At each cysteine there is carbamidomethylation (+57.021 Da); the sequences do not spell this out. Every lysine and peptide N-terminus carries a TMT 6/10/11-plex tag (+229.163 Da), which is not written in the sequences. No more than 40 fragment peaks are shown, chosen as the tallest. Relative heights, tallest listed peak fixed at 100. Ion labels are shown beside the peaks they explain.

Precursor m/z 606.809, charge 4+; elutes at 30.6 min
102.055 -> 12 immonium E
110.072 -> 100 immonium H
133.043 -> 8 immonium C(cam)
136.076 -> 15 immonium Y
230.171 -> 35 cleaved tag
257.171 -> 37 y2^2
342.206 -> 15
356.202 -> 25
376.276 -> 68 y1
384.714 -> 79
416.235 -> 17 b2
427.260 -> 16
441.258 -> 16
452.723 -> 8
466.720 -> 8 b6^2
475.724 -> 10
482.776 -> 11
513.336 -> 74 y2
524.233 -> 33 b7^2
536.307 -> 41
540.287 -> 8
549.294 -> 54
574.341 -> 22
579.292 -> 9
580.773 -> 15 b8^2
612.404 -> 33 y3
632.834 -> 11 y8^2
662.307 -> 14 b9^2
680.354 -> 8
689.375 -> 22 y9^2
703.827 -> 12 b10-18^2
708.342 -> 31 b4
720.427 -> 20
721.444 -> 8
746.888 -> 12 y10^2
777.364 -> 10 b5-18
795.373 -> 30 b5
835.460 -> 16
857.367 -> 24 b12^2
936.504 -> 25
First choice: ADYESHN(deam)LYTCEVVHK
Reliability: good, 90%
PTMs: deamidation on N7; Chemical formula: C101[13C]8H164N24[15N]2O34S; Intensity explained: 61%

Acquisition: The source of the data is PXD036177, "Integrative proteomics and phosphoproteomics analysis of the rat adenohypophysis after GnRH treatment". Species sampled: Rattus norvegicus. Recorded for this sample: material: adenohypophysis; multiplexed conditions: negative control and GnRH (gonadorelin) treated. The proteins were cleaved with trypsin. Mass spectrometer: Q Exactive HF. Fragmentation method: HCD.